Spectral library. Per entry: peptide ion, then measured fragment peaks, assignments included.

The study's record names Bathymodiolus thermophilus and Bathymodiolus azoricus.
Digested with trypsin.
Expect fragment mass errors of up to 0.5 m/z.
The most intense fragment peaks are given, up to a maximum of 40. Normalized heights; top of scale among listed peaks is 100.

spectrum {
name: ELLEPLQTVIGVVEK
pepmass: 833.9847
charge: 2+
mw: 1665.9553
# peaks
243.19=5 b2
338.32=4 b3-H2O
356.32=3 b3
375.36=9 y3
467.30=3 b4-H2O
485.34=11 b4
486.36=3 b4 isotope
531.31=13 y5
532.35=3 y5 isotope
583.41=3
592.04=32 y11^2+
644.47=14 y6
645.41=4 y6 isotope
656.71=9 y12^2+
684.40=3
712.17=3
713.08=8 y13^2+
743.56=4 y7
815.71=6
816.46=6
824.40=3
844.59=10 y8
845.60=4 y8 isotope
971.71=3
972.54=9 y9
973.52=4 y9 isotope
987.57=4
1005.56=3 b9-H2O
1023.54=5 b9
1118.74=3 b10-H2O
1136.63=6 b10
1137.69=3 b10 isotope
1176.56=7 b11-NH3
1177.61=3 b11-NH3 isotope
1182.70=100 y11
1183.71=56 y11 isotope
1292.81=8 b12
1293.82=3
1311.71=13 y12
1312.76=9 y12 isotope
}
ID confidence: very strong, 99%

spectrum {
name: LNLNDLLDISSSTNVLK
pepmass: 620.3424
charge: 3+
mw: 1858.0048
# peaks
409.47=4
418.54=6
456.57=8
473.32=3 y4
474.55=3
489.53=3
512.96=16 b9^2+
547.53=6
556.36=16 b10^2+ or y5-H2O
570.40=4 b5
574.50=9 y5
590.93=11 b11-H2O^2+
599.72=5
602.45=11
603.30=9
605.61=3
608.54=100
611.03=3
611.77=5
634.46=3 b12-H2O^2+
661.42=15 y6
662.52=5 y6 isotope
748.48=16 y7
749.60=3 y7 isotope
750.72=4
796.60=6 b7
799.52=7
800.62=17 b15^2+
807.40=3
816.22=4
817.44=3
835.47=19 y8
836.45=7 y8 isotope
848.15=10 b16-H2O^2+
857.12=13 b16^2+
911.50=24 b8
912.59=5 b8 isotope
1007.65=3
1024.58=9 b9
1025.56=3 b9 isotope
}
ID confidence: very strong, 99%

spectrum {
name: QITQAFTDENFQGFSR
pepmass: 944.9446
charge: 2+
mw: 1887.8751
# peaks
454.33=8 b4-NH3
466.29=21 y4
467.38=8 y4 isotope
525.27=28 b5-NH3
594.32=13 y5
595.28=8
672.47=8 b6-NH3
741.46=15 y6
773.50=8 b7-NH3
774.53=9
815.75=8
824.68=21 y14^2+
855.53=13 y7
856.56=13
888.59=7 b8-NH3
901.62=14
918.78=11
919.74=8
927.62=70
928.68=19
935.94=52 precursor-H2O^2+
936.57=100
984.46=17 y8
985.49=13 y8 isotope
1099.59=28 y9
1100.51=19 y9 isotope
1101.49=7
1183.58=8 y10-NH3
1200.53=42 y10
1201.57=47
1278.67=10 b11-NH3
1279.60=8 b11-NH3 isotope
1347.60=37 y11
1348.61=48
1349.62=8
1418.76=20 y12
1419.68=16 y12 isotope
1420.75=7
1423.67=7 b12
1648.78=17
}
ID confidence: very strong, 99%